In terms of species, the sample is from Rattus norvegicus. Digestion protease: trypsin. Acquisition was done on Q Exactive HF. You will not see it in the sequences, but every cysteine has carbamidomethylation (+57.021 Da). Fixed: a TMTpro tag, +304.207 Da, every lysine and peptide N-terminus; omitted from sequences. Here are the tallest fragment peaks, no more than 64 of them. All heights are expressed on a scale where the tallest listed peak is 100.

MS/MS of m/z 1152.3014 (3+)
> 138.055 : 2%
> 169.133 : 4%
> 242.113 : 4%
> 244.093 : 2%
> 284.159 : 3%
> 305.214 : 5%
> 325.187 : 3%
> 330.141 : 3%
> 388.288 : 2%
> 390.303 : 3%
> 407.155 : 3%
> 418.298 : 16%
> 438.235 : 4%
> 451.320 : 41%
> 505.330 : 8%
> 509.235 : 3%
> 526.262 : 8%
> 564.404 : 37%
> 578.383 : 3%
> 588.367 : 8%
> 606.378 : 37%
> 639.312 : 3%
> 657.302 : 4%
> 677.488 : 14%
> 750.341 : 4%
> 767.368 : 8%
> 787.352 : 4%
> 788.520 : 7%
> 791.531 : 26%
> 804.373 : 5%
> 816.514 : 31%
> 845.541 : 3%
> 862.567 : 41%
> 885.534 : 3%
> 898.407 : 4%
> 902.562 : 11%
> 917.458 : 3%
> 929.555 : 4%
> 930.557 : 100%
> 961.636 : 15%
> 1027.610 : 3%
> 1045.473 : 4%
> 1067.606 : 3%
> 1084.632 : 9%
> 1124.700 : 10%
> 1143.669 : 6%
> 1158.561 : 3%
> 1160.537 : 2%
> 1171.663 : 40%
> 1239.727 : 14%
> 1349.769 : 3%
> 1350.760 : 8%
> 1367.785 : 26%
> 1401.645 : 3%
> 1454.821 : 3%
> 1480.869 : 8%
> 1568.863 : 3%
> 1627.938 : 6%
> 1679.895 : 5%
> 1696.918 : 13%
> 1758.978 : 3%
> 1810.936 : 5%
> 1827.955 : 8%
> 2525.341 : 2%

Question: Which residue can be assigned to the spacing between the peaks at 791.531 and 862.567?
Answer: The interval measures 71.036 and matches alanine (A), residue mass 71.037.

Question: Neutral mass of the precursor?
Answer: The expression (m/z − 1.00728) × 3 evaluates to 3453.882 Da.

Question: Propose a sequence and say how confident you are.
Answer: ISTPLNPGSPVSNQMFIQDYVANLLK (confidence 99%)

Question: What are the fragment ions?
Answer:
mz,ion
242.113,internal PGS
244.093,internal QD
284.159,internal SPV
305.214,cleaved tag
325.187,internal PLN
330.141,internal SNQ
390.303,a1
407.155,internal QDY
418.298,b1
438.235,internal PGSPV
451.320,y1
505.330,b2
526.262,internal PVSNQ
564.404,y2
578.383,a3
588.367,b3-H2O
606.378,b3
657.302,internal PVSNQM
677.488,y3
788.520,a5
791.531,y4
816.514,b5
845.541,y5-NH3
862.567,y5
902.562,a6
930.557,b6
961.636,y6
1027.610,b7
1067.606,b8-NH3
1084.632,b8
1124.700,y7
1143.669,a9
1171.663,b9
1239.727,y8
1349.769,b11-H2O
1350.760,b11-NH3
1367.785,b11
1454.821,b12
1480.869,y10
1568.863,b13
1627.938,y11
1679.895,b14-NH3
1696.918,b14
1758.978,y12
1810.936,b15-NH3
1827.955,b15
2525.341,y20

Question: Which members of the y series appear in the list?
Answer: y1, y2, y3, y4, y5, y6, y7, y8, y10, y11, y12 and y20.